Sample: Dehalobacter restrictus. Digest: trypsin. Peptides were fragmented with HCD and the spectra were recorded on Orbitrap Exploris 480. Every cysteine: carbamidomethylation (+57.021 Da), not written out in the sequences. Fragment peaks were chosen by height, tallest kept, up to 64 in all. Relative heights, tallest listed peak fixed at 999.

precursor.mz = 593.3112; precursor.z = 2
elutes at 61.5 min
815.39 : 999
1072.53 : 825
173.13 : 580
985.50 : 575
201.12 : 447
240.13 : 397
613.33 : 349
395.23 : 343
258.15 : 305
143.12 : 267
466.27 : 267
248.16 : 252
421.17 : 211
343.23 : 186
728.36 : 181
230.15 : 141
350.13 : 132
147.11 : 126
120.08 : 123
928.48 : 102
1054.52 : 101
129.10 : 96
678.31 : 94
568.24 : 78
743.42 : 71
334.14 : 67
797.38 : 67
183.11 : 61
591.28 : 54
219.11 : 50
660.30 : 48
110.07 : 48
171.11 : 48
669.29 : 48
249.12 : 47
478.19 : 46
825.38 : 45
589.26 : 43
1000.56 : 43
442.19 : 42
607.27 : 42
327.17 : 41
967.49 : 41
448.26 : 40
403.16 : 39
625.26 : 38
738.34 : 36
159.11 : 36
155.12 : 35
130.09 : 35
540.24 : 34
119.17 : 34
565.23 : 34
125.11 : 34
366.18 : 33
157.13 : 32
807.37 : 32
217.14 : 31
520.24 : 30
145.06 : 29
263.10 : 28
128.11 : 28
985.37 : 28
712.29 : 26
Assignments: {"y1 +K": 147.11, "y2 +T": 248.16, "y3 +F": 395.23, "y4 +A": 466.27, "y5 +F": 613.33, "y6 +D": 728.36, "y7 +S": 815.39, "y8 +I": 928.48, "y9 +G": 985.50, "y10 +S": 1072.53, "b2 +IS": 201.12, "b3 +G": 258.15, "y1-H2O": 129.10, "y1-NH3": 130.09, "y4-H2O": 448.26, "y7-H2O": 797.38, "y9-H2O": 967.49, "y10-H2O": 1054.52, "b2-H2O": 183.11, "b3-H2O": 240.13, "a2": 173.13, "a3": 230.15, "int(GI-CO)": 143.12, "int(SG)": 145.06, "int(GI)": 171.11, "int(FA)": 219.11, "int(FT)": 249.12, "int(DF)": 263.10, "int(DFA)": 334.14, "int(SDF)": 350.13, "int(FAF)": 366.18, "int(SDFA)": 421.17, "imm F": 120.08}
Leading candidate: ISGISDFAFTK, probability 0.99
Formula: C55H84N12O17 | Explained intensity: 83% | Protein: Adenylosuccinate synthetase (purA, A0A857DMI8) | Location: 320-330 | Precursor neutral mass: 1184.608 Da | Order not fixed by the main ion series: none